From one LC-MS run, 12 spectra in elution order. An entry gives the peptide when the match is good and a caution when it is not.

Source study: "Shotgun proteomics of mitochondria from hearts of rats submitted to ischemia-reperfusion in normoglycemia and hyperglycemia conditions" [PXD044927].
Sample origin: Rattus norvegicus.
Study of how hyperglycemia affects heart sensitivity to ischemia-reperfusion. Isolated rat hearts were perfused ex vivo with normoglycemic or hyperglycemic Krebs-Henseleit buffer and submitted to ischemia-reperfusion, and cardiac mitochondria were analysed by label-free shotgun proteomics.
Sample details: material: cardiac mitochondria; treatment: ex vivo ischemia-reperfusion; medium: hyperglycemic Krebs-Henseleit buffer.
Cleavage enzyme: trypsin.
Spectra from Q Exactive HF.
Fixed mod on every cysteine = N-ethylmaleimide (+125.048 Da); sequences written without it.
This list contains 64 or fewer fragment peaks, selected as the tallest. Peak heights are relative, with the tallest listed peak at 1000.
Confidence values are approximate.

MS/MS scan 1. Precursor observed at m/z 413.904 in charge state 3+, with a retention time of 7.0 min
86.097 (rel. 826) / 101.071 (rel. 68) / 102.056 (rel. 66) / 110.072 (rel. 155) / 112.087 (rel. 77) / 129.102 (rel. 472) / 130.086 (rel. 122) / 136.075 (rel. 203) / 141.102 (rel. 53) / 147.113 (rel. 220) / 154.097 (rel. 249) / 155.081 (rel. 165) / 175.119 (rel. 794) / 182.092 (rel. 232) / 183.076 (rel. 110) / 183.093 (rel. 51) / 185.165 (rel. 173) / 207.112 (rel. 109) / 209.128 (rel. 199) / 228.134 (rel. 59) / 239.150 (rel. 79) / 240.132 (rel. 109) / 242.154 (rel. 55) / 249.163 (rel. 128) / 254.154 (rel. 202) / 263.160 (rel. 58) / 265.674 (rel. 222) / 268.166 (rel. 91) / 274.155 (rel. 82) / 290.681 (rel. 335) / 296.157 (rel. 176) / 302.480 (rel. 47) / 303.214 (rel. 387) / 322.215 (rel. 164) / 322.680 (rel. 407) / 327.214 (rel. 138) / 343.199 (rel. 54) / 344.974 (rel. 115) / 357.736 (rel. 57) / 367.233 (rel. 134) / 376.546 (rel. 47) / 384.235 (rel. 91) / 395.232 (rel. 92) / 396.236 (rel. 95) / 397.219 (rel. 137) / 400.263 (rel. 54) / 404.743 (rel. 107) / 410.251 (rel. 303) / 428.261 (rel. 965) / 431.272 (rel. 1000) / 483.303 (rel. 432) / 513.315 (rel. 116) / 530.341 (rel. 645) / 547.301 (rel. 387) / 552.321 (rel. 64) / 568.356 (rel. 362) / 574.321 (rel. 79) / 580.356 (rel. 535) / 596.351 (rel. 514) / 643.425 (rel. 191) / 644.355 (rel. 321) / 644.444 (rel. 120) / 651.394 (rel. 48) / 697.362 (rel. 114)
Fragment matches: y1 +R 175.119; y2 +K 303.214; y4 +PM[+15.9949] 547.301; y4++ 274.155; y5 +P 644.355; y5++ 322.680; b3 +RAV 327.214; b4 +T 428.261; b5++ +P 263.160; b6 +A 596.351; y4-CH4SO 483.303; y4-CH4SO++ 242.154; y5-CH4SO 580.356; y5-CH4SO++ 290.681; y6-CH4SO 651.394; b4-H2O 410.251; b5-H2O++ 254.154; a4 400.263; a6 568.356; imm(R-NH3) 112.087
Possible peptides:
1. RAVTPAPPM[+15.9949]KR [near certain, 99%]
Elemental formula: C53H94N18O14S; Matched intensity: 45%; Order not fixed by the main ion series: R1-V3, P8-M9

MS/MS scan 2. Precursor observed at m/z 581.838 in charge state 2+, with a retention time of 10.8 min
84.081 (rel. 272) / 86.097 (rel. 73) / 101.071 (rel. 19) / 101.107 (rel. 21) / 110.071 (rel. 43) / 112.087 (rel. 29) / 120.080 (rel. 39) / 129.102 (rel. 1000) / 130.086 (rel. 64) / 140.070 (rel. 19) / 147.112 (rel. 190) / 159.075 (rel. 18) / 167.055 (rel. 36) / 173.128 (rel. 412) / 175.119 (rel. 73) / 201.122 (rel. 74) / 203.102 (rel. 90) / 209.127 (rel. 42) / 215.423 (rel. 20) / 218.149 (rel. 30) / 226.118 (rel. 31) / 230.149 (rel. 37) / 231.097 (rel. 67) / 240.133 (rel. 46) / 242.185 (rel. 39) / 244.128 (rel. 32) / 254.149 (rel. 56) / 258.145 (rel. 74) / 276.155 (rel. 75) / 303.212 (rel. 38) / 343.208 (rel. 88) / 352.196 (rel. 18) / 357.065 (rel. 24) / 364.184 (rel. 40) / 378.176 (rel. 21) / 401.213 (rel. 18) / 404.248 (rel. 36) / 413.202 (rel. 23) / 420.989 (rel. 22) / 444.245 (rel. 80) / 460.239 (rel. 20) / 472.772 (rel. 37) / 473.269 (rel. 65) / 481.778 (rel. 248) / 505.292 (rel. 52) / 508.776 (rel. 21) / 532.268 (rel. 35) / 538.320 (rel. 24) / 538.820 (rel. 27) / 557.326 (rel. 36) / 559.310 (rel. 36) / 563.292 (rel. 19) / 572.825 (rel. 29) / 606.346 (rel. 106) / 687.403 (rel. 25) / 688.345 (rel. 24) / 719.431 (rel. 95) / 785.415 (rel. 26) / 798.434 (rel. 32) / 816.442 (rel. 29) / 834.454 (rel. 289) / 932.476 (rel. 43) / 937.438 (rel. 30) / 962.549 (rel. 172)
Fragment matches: y1 +K 147.112; y2 +E 276.155; y3 +K 404.248; y4 +T 505.292; y5 +T 606.346; y6 +I 719.431; y7 +D 834.454; y8 +K 962.549; y8++ 481.778; y9++ +L 538.320; b2 +SL 201.122; b4 +KD 444.245; b5 +I 557.326; b9++ 508.776; y1-H2O 129.102; y1-NH3 130.086; y2-H2O 258.145; y7-H2O 816.442; y8-H2O++ 472.772; y8-NH3++ 473.269; a2 173.128; parent-H2O++ 572.825; internal TT 203.102; internal TK 230.149; internal LK 242.185; internal KD 244.128; internal TTKE 460.239; imm(K-NH3) 84.081; imm(L/I) 86.097; imm(K) 101.107; y9++ iso1 538.820
Possible peptides:
1. SLKDITTKEK [near certain, 99%]
Elemental formula: C50H91N13O18; Matched intensity: 77%; Order not fixed by the main ion series: none

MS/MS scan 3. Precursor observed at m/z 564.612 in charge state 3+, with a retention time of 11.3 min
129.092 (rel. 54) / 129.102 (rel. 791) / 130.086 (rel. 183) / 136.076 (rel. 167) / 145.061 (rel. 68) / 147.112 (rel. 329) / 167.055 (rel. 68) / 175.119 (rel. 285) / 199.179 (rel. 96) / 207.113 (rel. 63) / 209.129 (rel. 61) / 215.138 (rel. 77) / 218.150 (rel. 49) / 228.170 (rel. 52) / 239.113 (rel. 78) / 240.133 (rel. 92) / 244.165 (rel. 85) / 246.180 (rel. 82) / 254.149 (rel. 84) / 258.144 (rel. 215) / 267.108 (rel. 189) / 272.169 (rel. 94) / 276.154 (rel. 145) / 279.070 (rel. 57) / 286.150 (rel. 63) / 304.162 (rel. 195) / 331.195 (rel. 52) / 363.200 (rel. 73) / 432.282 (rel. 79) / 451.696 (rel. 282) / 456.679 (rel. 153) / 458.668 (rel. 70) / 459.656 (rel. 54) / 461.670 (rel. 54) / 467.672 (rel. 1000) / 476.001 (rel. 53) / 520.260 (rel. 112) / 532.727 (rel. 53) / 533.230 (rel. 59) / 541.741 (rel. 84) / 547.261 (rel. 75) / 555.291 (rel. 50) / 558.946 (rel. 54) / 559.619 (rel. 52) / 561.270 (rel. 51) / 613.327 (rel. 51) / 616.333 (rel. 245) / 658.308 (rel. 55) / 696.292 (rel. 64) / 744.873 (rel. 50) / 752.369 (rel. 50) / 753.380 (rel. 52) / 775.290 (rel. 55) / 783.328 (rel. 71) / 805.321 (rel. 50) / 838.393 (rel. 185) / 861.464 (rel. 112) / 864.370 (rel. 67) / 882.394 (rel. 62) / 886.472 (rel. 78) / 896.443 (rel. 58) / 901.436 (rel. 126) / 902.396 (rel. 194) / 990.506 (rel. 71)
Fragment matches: y1 +K 147.112; y2 +E 276.154; y7 838.393; b2 +SG 145.061; b5++ +EKI 258.144; b6 +T 616.333; b7 +H 753.380; b10++ +TGQ 520.260; y1-H2O 129.102; y1-NH3 130.086; imm(Y) 136.076
Possible peptides:
1. SGEKITHTGQVYDEK [near certain, 99%]
Elemental formula: C72H114N20O27; Matched intensity: 32%; Order not fixed by the main ion series: S1-G2, E3-I5, G9-Q10, V11-D13
Probably co-isolated: HESQVDSVVK, 2+, precursor 564.29. Ions: y2 246.180; b2 267.108; y4 432.282; b6 696.292; b7 783.328; y8 861.464; b8 882.394; y9 990.506

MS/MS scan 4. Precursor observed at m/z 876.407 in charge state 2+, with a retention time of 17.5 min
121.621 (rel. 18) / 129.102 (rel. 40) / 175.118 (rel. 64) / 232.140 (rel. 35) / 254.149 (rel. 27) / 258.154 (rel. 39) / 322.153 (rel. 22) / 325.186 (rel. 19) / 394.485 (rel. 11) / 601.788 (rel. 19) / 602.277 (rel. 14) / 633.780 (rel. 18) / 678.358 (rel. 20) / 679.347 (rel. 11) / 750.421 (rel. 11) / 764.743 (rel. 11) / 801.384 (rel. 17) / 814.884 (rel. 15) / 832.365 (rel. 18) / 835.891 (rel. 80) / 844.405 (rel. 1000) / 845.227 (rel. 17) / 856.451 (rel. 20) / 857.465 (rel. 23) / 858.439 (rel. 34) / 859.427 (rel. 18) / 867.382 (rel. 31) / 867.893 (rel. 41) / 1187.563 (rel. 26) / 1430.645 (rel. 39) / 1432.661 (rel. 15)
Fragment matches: y1 +R 175.118; y2 +M[+15.9949] 322.153; y10++ 633.780; b7 856.451; b10 +AME 1187.563; b12 +NE 1430.645; y2-CH4SO 258.154; y7-CH4SO 832.365; parent-CH4SO++ 844.405; parent-NH3++ 867.893
Possible peptides:
1. KVEEVRDAMENEM[+15.9949]R [very likely, 90%]
Elemental formula: C69H118N22O27S2; Matched intensity: 73%; Order not fixed by the main ion series: K1-E4, V5-D7, A8-E10, N11-E12

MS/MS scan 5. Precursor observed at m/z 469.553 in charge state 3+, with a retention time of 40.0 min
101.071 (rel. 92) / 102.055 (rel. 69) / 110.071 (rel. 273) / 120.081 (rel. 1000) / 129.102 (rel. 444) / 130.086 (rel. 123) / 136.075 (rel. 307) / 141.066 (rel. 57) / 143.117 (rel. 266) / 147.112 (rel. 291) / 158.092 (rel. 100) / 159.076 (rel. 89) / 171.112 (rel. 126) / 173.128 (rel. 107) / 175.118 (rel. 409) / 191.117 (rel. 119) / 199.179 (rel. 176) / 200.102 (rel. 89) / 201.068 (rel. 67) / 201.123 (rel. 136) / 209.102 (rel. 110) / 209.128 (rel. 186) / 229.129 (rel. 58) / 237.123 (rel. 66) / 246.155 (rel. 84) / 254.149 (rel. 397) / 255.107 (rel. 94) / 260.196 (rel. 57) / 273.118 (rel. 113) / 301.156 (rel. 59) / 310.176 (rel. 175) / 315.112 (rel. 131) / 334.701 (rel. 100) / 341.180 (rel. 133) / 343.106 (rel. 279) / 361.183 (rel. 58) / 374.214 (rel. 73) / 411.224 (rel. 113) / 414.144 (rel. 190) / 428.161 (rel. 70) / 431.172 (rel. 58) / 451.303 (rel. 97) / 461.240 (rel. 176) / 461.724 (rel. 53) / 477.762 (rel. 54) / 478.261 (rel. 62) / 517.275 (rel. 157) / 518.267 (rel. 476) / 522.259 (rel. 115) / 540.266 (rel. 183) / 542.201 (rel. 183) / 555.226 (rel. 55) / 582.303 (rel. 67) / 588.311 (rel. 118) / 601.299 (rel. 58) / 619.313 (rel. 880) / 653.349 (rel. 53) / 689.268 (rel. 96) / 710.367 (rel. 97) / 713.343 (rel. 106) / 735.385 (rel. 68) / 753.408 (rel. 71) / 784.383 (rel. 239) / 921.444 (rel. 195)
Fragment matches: y1 +R 175.118; y2 +A 246.155; y3 +Q 374.214; y4 +S 461.240; y5 +G 518.267; y6 +T 619.313; b2 +NC 343.106; b3 +A 414.144; b4 +Q 542.201; b5 +F 689.268; y1-NH3 158.092; y2-NH3 229.129; y6-H2O 601.299; y6-H2O++ 301.156; a2 315.112; internal TG-H2O 141.066; internal TG 159.076; internal VT-CO 173.128; internal AQ 200.102; internal VT 201.123; internal GSQ-H2O 255.107; internal GSQ 273.118; internal CAQ 428.161; imm(Q) 101.071; imm(F) 120.081
Possible peptides:
1. NCAQFVTGSQAR [near certain, 99%]
Elemental formula: C58H91N19O20S; Matched intensity: 48%; Order not fixed by the main ion series: N1-C2
Probably co-isolated: LGNTVHAMIMYR, 3+, precursor 469.24. Ions: b2 171.112; y4 582.303; y5 713.343; y6 784.383; y7 921.444

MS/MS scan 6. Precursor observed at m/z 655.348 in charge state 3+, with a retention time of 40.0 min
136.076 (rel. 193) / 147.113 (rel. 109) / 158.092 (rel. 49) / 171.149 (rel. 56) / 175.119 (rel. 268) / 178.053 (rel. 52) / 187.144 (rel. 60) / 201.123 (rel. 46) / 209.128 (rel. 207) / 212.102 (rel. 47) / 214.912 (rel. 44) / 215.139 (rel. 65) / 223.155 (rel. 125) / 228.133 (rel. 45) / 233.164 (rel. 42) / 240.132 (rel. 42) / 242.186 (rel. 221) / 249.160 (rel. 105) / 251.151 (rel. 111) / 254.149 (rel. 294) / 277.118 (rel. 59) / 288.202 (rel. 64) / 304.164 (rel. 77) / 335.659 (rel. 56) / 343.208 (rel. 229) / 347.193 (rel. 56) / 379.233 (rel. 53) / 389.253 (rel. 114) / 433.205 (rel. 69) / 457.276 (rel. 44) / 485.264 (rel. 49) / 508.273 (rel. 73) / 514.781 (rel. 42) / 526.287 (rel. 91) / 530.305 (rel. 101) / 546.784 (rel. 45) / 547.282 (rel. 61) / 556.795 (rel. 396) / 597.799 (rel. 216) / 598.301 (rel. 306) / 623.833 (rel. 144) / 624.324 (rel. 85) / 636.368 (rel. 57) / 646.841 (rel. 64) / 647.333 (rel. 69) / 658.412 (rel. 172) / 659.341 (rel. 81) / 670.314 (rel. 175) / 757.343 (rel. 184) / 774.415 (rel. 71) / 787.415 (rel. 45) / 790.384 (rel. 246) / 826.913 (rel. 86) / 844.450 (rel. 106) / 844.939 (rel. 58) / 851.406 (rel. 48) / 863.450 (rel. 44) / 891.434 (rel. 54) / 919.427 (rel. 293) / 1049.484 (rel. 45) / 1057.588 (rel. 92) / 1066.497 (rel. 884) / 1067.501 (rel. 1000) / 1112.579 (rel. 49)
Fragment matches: y1 +R 175.119; y5++ 347.193; y10++ 623.833; y13++ +AQK 787.415; y14++ +N 844.450; y1-NH3 158.092; y6-H2O 790.384; a2 249.160; imm(Y) 136.076
Possible peptides:
1. YLNAQKPLLDDSQFRR [very likely, 90%]
Elemental formula: C87H138N26O26; Matched intensity: 14%; Order not fixed by the main ion series: Y1-L2, A4-K6, P7-D11, S12-R15
Probably co-isolated: IKFEMEQNLR, 2+, precursor 654.34. Ions: b2 242.186; y2 288.202; b3 389.253; y4 530.305; y7 919.427; y8 1066.497

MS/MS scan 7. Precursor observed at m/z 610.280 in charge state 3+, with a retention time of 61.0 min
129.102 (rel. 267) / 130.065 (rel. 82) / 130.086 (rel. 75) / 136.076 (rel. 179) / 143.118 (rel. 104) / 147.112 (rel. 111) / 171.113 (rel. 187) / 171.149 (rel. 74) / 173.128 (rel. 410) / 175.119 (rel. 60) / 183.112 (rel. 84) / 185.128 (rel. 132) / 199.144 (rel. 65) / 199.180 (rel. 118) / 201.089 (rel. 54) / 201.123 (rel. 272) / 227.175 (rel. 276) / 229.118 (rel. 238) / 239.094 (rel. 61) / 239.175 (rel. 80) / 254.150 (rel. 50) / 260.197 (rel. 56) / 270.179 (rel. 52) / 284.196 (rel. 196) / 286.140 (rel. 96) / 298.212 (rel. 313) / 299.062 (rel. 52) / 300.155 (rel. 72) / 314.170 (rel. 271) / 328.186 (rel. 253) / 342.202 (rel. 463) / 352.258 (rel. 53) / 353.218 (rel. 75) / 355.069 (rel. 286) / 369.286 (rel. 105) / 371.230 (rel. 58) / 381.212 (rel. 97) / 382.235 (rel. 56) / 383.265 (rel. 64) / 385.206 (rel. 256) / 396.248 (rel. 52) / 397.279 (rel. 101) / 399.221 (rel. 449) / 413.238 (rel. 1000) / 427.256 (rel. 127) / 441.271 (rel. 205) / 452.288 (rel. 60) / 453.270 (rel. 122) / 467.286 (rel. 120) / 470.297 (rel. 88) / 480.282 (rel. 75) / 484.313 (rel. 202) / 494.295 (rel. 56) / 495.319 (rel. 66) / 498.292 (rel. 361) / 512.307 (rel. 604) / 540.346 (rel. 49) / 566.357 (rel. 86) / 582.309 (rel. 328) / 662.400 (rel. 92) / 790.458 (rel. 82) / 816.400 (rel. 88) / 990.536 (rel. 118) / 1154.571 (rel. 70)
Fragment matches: no ion series assigned
Possible peptides: unknown

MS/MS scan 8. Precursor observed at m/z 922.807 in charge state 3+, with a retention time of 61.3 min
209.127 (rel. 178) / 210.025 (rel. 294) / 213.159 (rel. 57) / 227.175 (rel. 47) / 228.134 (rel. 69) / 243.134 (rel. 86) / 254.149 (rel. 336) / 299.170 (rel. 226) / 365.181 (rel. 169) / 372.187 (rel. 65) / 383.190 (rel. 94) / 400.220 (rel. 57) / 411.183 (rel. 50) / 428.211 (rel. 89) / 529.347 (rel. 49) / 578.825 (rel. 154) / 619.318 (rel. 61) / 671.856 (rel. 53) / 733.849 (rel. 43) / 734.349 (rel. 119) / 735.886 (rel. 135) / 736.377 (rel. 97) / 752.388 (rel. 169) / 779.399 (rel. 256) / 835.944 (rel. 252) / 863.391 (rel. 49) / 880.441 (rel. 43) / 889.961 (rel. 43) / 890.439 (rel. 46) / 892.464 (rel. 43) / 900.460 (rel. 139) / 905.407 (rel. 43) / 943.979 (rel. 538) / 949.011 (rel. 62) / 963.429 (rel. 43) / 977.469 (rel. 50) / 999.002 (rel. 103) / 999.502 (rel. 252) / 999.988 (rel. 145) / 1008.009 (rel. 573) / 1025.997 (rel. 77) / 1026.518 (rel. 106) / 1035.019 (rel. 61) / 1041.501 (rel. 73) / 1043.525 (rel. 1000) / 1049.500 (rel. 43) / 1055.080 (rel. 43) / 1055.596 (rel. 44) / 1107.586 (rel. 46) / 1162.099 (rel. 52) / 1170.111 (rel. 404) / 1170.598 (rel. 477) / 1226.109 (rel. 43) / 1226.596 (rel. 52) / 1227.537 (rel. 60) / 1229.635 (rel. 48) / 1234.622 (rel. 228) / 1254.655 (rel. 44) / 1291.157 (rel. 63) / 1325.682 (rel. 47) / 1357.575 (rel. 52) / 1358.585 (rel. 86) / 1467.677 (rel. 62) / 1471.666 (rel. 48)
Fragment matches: no ion series assigned
Possible peptides: no confident match

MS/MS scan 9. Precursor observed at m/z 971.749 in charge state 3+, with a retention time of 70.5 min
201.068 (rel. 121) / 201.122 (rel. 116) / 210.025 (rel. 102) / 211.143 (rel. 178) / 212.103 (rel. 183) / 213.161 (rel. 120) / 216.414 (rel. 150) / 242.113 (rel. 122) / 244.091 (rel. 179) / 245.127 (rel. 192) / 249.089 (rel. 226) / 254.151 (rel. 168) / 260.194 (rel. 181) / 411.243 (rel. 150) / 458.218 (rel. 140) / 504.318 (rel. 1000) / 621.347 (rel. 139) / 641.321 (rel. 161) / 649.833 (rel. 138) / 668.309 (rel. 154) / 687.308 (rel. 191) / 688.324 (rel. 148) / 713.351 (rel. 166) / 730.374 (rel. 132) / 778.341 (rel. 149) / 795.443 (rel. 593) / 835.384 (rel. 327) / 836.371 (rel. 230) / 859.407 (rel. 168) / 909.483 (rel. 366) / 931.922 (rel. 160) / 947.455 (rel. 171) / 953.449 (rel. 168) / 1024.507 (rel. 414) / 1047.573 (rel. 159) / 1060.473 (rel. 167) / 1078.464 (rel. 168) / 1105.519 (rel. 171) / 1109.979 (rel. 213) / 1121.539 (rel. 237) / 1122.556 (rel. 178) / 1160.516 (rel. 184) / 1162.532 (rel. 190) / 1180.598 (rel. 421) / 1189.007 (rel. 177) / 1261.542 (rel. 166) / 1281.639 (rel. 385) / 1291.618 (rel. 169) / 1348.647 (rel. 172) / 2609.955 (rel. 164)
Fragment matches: no ion series assigned
Possible peptides: unknown

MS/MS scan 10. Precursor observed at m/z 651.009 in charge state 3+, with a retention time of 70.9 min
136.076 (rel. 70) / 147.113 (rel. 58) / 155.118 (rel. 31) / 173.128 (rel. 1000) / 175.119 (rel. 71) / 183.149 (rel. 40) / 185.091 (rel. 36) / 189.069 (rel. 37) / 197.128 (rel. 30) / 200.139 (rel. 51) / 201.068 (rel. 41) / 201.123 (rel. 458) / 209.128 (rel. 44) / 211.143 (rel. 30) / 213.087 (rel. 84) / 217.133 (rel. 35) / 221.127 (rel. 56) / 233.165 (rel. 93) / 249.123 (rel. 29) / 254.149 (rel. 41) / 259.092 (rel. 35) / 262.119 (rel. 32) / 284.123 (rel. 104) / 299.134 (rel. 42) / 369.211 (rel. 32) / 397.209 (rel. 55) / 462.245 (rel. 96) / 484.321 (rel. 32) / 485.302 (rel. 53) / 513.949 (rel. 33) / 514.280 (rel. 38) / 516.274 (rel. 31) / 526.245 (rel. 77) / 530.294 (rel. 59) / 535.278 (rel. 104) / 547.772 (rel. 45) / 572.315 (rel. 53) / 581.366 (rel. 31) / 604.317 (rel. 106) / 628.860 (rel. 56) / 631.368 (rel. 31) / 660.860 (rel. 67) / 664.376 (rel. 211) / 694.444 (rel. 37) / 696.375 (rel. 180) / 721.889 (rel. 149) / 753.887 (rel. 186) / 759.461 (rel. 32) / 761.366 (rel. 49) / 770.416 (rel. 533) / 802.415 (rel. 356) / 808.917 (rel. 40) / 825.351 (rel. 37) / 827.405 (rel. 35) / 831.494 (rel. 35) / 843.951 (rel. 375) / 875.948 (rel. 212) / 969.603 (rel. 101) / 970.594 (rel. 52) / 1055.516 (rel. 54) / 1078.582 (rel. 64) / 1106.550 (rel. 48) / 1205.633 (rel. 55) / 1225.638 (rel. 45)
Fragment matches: y1 +R 175.119; y4 +M[+15.9949]FG 526.245; y7 +PSD 825.351; y9++ +IR 547.772; y10++ +I 604.317; y11++ +I 660.860; y12++ +A 696.375; y13++ +D 753.887; y14++ +P 802.415; y14+++ 535.278; y15++ +F 875.948; b2 +TV 201.123; y4-CH4SO 462.245; y10-CH4SO++ 572.315; y11-CH4SO++ 628.860; y12-CH4SO++ 664.376; y13-CH4SO++ 721.889; y14-CH4SO++ 770.416; y15-CH4SO++ 843.951; a2 173.128; internal PS 185.091; internal PD 213.087; internal PDA 284.123; internal PDAI 397.209
Possible peptides:
1. TVFPDAIIIRPSDM[+15.9949]FGR [near certain, 99%]
Elemental formula: C88H139N23O25S; Matched intensity: 72%; Order not fixed by the main ion series: T1-V2, I9-R10, P11-D13, M14-G16

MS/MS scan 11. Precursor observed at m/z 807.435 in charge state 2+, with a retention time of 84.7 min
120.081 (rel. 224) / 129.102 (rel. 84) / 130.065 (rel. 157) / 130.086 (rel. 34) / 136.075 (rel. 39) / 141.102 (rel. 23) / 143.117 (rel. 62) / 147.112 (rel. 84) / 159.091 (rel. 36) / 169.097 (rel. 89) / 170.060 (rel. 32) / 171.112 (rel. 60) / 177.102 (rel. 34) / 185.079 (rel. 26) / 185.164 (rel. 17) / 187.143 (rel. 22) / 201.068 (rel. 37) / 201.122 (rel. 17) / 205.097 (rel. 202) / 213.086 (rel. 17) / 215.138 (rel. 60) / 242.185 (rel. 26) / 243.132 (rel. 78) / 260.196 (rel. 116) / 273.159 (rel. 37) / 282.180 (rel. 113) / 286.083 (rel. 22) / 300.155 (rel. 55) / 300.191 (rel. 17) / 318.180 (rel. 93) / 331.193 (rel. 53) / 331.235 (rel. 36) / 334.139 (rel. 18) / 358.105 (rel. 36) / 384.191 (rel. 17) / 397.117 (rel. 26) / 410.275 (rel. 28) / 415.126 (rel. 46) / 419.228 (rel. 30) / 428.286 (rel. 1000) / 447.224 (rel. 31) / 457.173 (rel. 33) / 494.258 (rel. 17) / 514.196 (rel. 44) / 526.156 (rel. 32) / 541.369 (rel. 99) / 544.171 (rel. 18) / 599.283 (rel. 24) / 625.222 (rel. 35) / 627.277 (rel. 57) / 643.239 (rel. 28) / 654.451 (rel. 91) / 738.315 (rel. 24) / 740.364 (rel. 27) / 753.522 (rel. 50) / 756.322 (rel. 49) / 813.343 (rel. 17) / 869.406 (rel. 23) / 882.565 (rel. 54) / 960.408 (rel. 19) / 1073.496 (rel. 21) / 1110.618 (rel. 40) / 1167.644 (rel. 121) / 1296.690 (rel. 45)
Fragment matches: y1 +K 147.112; y2 +L 260.196; y3 +A 331.235; y4 +P 428.286; y5 +I 541.369; y6 +L 654.451; y7 +V 753.522; y8 +E 882.565; y9 +C 1110.618; y10 +G 1167.644; y11 +E 1296.690; b2 +FG 205.097; b3 +L 318.180; b4 +E 447.224; b8 960.408; b9 +L 1073.496; y1-H2O 129.102; y1-NH3 130.086; y2-H2O 242.185; y4-H2O 410.275; a2 177.102; a4 419.228; internal PA-CO 141.102; internal GL-CO 143.117; internal PA 169.097; internal GL 171.112; internal LE-CO 215.138; internal LE 243.132; internal IPA 282.180; internal GC 286.083; internal GLE 300.155; internal CE 358.105; internal EGC-H2O 397.117; internal EGC 415.126; internal CEV 457.173; internal GCEV 514.196; internal EGCE 544.171; imm(F) 120.081
Possible peptides:
1. FGLEGCEVLIPALK [near certain, 99%]
Elemental formula: C75H120N16O21S; Matched intensity: 79%; Order not fixed by the main ion series: F1-G2

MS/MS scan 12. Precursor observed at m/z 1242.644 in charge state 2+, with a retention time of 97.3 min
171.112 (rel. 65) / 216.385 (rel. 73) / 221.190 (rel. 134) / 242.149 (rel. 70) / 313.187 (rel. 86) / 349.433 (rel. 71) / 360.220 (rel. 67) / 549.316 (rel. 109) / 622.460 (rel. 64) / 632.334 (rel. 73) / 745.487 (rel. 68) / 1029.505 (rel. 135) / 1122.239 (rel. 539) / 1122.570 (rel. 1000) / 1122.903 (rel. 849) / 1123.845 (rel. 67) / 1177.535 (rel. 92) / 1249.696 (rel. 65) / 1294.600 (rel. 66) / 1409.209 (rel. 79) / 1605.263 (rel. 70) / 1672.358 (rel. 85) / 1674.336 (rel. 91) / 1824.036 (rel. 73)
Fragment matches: no ion series assigned
Possible peptides: not identified